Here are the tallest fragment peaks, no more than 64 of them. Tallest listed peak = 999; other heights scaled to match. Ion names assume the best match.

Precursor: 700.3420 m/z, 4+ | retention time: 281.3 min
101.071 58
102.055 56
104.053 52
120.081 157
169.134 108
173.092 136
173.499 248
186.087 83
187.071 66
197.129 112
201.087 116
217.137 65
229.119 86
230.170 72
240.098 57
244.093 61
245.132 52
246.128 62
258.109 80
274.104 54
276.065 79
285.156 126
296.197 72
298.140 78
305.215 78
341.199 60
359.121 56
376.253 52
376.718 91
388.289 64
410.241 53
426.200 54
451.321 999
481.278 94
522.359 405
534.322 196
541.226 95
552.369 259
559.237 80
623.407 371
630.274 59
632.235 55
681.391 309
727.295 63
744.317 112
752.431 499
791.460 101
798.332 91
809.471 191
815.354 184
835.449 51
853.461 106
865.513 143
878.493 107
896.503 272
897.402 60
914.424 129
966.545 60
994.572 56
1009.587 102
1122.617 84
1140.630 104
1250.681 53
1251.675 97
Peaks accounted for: y1 +K[+304.2071] 451.321, y2 +A 522.359, y3 +T 623.407, y5 +GE 809.471, y6 +S 896.503, y7 +L 1009.587, y8 +M 1140.630, b2 +AE 201.087, b3 +G 258.109, b6 +SDV 559.237, b7 +A 630.274, b8 +N 744.317, b9 +A 815.354, b10 +V 914.424, y5-18 791.460, y6-18 878.493, y8-18 1122.617, b3-18 240.098, b6-18 541.226, b8-17 727.295, b9-17 798.332, b10-17 897.402, a2 173.092, int(AN) 186.087, int(EG) 187.071, int(IM-28) 217.137, int(LD) 229.119, int(DGA) 244.093, int(IM) 245.132, int(EGS) 274.104, int(DC[+57.0215]) 276.065, int(VAN) 285.156, int(DGAD) 359.121, imm. E 102.055, imm. M 104.053, cleaved tag 305.215
Match: AEGSDVANAVLDGADC[+57.0215]IMLSGETAK[+304.2071]
Probability: 0.99
Modifications: carbamidomethylation on C16 and a TMTpro tag on K25
Chemical formula: C109[13C]7H193N29[15N]2O44S2
Mass error: -1.6 ppm
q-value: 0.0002
Source protein: Pyruvate kinase PKM (Pkm, P52480)
Residues: 343-367
Neutral mass: 2797.339 Da

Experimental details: The material is from Mus musculus. Proteolytic enzyme: trypsin. Measured on Orbitrap Fusion (HCD).